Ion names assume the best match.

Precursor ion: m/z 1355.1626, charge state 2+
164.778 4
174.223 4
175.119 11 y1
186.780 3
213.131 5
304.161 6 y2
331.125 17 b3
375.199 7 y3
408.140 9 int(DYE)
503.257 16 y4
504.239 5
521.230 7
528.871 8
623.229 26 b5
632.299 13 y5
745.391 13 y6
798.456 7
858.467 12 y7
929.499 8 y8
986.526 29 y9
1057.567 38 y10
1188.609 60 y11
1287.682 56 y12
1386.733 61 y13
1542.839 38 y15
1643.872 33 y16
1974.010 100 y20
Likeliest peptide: SQDYEIGDGTTGVVVMAGALLEQAER (confidence 0.99)
Modified residues: none
Theoretical neutral mass: 2708.2963 Da
Precursor mass error: +5.3 ppm
Bond coverage: 18 of 25
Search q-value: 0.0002
Stretches of unproven order: S1-D3, Y4-E5, G7-T10, G12-V13

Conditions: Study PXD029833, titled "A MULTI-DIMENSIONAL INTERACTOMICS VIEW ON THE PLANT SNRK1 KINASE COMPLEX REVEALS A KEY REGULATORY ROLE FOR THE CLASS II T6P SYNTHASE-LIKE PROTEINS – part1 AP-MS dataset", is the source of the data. The sample was obtained from Arabidopsis thaliana. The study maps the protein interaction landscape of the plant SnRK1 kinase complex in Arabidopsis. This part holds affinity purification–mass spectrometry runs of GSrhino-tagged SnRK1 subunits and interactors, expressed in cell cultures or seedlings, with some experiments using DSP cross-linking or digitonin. Digestion of the proteins employed trypsin.